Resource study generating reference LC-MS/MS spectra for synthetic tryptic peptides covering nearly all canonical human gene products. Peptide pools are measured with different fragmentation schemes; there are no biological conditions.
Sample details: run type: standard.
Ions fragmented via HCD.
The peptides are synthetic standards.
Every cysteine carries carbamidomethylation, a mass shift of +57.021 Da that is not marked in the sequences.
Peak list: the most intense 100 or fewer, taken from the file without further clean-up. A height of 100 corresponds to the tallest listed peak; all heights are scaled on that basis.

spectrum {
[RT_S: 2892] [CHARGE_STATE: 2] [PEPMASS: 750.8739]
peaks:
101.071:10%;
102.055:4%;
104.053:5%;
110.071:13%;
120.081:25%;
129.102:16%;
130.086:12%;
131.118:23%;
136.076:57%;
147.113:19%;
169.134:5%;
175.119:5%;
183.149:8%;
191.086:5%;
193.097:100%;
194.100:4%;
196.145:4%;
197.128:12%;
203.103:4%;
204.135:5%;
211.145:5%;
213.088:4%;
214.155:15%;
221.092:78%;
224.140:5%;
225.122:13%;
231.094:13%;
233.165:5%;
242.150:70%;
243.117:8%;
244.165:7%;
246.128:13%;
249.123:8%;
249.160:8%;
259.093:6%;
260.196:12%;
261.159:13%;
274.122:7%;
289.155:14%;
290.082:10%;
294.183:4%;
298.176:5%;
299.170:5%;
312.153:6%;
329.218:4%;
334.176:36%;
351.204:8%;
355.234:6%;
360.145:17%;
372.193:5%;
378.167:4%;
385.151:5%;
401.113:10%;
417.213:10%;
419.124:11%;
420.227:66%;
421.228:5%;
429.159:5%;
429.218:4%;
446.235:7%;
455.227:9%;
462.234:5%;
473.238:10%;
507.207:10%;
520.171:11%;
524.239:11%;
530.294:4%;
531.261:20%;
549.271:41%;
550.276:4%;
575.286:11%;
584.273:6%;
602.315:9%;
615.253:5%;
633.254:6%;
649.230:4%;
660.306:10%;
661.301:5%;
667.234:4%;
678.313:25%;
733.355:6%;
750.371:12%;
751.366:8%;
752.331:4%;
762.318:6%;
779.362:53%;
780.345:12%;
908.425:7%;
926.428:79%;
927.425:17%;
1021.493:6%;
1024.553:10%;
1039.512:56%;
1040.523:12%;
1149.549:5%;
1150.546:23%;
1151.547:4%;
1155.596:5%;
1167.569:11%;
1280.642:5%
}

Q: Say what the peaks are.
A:
147.113 → y1 +K
260.196 → y2 +L
420.227 → y3 +C
549.271 → y4 +E
678.313 → y5 +E
779.362 → y6 +T
926.428 → y7 +F
1039.512 → y8 +L
1167.569 → y9 +Q
221.092 → b2 +GY
334.176 → b3 +L
462.234 → b4 +Q
129.102 → y1-18
130.086 → y1-17
531.261 → y4-18
660.306 → y5-18
908.425 → y7-18
1021.493 → y8-18
1149.549 → y9-18
1150.546 → y9-17
575.286 → y9-18(2+)
193.097 → a2
214.155 → LQ-28 internal
233.165 → LF-28 internal
242.150 → LQ internal
246.128 → CL-28 internal
249.123 → FT internal
259.093 → EE internal
261.159 → LF internal
274.122 → CL internal
290.082 → EC internal
355.234 → LQL internal
378.167 → FTE internal
401.113 → EEC-18 internal
419.124 → EEC internal
507.207 → FTEE internal
520.171 → TEEC internal
101.071 → Imm-Q
102.055 → Imm-E
120.081 → Imm-F
136.076 → Imm-Y
194.100 → a2 13C
421.228 → y3 13C
550.276 → y4 13C
927.425 → y7 13C
1040.523 → y8 13C
1151.547 → y9-17 13C

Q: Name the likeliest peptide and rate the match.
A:
#1 GYLQLFTEECLK (prob. 99%)

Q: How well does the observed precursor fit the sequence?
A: Computed m/z 750.8738, giving +0.2 ppm error.

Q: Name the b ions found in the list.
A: b2, b3 and b4.

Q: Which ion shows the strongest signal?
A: mz=193.097; ion=a2; description=the first 2 residues (GY), charge 1+, minus CO